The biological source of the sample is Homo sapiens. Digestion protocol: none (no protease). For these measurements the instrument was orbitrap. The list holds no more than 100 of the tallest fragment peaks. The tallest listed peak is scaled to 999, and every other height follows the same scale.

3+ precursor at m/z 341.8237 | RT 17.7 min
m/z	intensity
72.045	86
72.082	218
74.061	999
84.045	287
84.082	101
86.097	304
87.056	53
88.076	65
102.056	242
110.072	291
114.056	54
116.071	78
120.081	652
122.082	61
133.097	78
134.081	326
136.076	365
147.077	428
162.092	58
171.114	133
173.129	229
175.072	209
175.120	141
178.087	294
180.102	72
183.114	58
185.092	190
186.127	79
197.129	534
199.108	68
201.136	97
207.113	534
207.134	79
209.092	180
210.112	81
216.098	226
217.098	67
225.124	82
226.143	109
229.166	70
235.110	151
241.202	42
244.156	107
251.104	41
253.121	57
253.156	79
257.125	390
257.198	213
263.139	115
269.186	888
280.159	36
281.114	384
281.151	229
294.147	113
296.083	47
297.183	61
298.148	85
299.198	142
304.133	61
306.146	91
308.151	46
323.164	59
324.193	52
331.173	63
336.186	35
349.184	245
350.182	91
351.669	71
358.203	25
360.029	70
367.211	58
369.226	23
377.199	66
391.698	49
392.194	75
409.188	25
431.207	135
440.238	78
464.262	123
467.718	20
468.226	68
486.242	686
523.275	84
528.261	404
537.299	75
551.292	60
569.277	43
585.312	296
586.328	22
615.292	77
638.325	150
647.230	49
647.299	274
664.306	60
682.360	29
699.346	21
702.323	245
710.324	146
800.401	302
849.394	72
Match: SSFSSPHM(ox)K [very high]
Modified residues: oxidation on M8
Formula: C43H66N12O15S
Error: +0.1 ppm
Cleavages seen: 7 of 8
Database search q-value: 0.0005
Source protein: DBIRD complex subunit ZNF326 (ZNF326, Q5BKZ1)
Species: Homo sapiens
Measured neutral mass: 1022.449 Da
Ions assigned: 74.061 -> y1++ | 84.082 -> K-NH3 immonium | 110.072 -> H immonium | 120.081 -> F immonium | 147.077 -> a2 | 175.072 -> b2 | 294.147 -> y2 | 304.133 -> b3-H2O | 308.151 -> y5++ | 351.669 -> y6++ | 367.211 -> y3-CH4SO | 431.207 -> y3 | 464.262 -> y4-CH4SO | 528.261 -> y4 | 551.292 -> y5-CH4SO | 615.292 -> y5 | 638.325 -> y6-CH4SO | 702.323 -> y6 | 849.394 -> y7